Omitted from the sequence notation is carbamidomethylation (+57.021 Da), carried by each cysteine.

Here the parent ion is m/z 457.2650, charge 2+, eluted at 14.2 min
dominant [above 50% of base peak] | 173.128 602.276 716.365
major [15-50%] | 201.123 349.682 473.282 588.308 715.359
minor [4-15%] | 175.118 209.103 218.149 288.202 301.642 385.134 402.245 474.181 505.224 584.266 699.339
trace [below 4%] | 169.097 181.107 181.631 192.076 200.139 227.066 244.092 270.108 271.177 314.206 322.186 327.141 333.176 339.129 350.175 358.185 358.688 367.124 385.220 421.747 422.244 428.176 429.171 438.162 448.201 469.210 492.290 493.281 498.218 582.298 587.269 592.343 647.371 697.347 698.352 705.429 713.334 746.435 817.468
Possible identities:
  AHLVAFQK | fairly confident, 90%
Error: -2.9 ppm
Backbone bonds with an ion: 5 of 7
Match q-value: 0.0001
Protein: NADPH-dependent methylglyoxal reductase GRE2 (GRE2, Q12068)
Position in protein: 248-255
Measured neutral mass: 912.515 Da
Residues the ladder does not order: F6-K8
Peak annotations: [(181.107, "a2"), (209.103, "b2"), (322.186, "b3"), (421.747, "y7(2+)"), (422.244, "y3"), (492.290, "b5"), (493.281, "y4"), (592.343, "y5"), (705.429, "y6")]

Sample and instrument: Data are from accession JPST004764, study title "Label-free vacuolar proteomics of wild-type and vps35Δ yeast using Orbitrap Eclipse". Sample origin: Saccharomyces cerevisiae. Sample conditions: strain: BY4741; material: isolated vacuoles; genotype: vps35 deletion; time: stationary phase. The protease used was trypsin. Instrument: Orbitrap Eclipse; fragmentation: HCD.